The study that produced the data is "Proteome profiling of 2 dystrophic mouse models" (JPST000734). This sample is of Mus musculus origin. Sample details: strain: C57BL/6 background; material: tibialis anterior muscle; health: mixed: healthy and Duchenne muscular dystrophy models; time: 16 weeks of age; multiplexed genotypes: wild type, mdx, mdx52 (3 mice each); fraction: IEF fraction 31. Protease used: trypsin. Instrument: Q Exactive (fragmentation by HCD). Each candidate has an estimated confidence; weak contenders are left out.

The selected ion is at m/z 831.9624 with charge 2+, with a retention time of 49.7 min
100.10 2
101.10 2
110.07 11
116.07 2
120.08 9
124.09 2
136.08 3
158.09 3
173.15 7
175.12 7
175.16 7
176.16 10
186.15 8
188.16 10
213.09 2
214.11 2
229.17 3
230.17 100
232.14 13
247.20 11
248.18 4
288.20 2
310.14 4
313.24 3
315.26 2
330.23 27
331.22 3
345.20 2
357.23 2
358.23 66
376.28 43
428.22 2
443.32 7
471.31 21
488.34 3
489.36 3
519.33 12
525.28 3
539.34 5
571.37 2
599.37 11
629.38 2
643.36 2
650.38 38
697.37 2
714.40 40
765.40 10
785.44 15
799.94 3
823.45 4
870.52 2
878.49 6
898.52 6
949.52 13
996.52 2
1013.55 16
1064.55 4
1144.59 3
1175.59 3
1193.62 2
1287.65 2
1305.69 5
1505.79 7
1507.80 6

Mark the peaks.
376.28 y1+ +K[TMT6plex]; 519.33 y2+ +E[Methyl]; 650.38 y3+ +M; 765.40 y4+ +D; 878.49 y5+ +I; 949.52 y6+ +A; 1064.55 y7+ +D; 1305.69 y9+ +IQ; 358.23 b1+ +[TMT6plex]-Q; 471.31 b2+ +I; 599.37 b3+ +Q; 714.40 b4+ +D; 785.44 b5+ +A; 898.52 b6+ +I; 1013.55 b7+ +D; 1144.59 b8+ +M; 1287.65 b9+ +E[Methyl]; 697.37 b4-NH3+; 996.52 b7-NH3+; 330.23 a1+; 443.32 a2+; 571.37 a3+; 870.52 a6+; 823.45 precursor-NH3++; 428.22 internal IQDA; 230.17 whole tag

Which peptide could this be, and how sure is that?
1. [TMT6plex]-QIQDAIDME[Methyl]K[TMT6plex]: 0.90